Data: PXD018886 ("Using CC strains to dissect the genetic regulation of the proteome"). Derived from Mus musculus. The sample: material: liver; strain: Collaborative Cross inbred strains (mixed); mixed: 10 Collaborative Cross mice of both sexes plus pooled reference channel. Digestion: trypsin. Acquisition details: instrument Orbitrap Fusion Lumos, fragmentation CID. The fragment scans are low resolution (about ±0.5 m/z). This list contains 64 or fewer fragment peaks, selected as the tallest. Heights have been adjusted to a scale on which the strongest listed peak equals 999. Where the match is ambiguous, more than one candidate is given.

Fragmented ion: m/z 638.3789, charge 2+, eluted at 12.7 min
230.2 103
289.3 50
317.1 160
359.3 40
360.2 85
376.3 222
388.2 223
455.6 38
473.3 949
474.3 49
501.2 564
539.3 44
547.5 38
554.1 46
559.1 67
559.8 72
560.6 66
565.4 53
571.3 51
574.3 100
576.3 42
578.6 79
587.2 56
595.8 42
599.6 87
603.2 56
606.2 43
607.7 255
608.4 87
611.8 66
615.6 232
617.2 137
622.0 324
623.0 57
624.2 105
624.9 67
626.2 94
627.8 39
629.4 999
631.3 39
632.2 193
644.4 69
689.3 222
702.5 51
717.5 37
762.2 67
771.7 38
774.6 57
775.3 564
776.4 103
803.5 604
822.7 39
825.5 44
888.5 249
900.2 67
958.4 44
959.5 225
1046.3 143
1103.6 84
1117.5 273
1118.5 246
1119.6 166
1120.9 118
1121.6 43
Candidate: [+229.1629]-SAIMGNPK[+229.1629]
Probability: 99%
Next best: none close
Modified residues: a TMT 6/10/11-plex tag on the N-terminus and a TMT 6/10/11-plex tag on K8 | Chemical formula: C50[13C]8H100N12[15N]2O15S | Calculated monoisotopic mass: 1274.7422 Da | Explained intensity: 57% | Backbone bonds with an ion: 7 of 7 | Peptide ends: one end was not made by the enzyme | Residues the ladder does not order: none
Ion assignments: 376.3: y1 +K[+229.1629]; 587.2: y3 +NP; 644.4: y4 +G; 775.3: y5 +M; 888.5: y6 +I; 959.5: y7 +A; 317.1: b1 +[+229.1629]-S; 388.2: b2 +A; 501.2: b3 +I; 632.2: b4 +M; 689.3: b5 +G; 803.5: b6 +N; 360.2: a2; 473.3: y2 or a3; 629.4: precursor-H2O++; 776.4: y5 M+1